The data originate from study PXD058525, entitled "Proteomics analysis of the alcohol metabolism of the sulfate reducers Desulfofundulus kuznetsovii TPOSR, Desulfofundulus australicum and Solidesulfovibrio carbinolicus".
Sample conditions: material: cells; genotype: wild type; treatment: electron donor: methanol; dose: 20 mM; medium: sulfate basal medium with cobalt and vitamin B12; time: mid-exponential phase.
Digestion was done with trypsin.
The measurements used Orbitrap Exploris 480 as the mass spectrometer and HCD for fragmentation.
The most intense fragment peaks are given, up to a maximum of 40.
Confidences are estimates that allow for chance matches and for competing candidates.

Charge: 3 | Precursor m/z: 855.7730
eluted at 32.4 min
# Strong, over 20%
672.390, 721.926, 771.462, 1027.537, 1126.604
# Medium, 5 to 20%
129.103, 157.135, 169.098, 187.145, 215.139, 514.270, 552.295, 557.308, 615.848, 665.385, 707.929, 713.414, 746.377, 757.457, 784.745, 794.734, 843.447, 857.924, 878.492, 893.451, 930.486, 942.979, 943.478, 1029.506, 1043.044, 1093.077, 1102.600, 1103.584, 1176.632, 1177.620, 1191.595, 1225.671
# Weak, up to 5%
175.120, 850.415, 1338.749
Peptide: KELSTAM[Oxidation]ETEVNLPFITADASGPK
Posterior probability: 60%
Precursor neutral mass: 2564.297 Da
Matched peaks:
mz,ion
129.103,y1-H2O
552.295,y11²⁺
746.377,y8
943.478,b9-CH4SO
1103.584,y11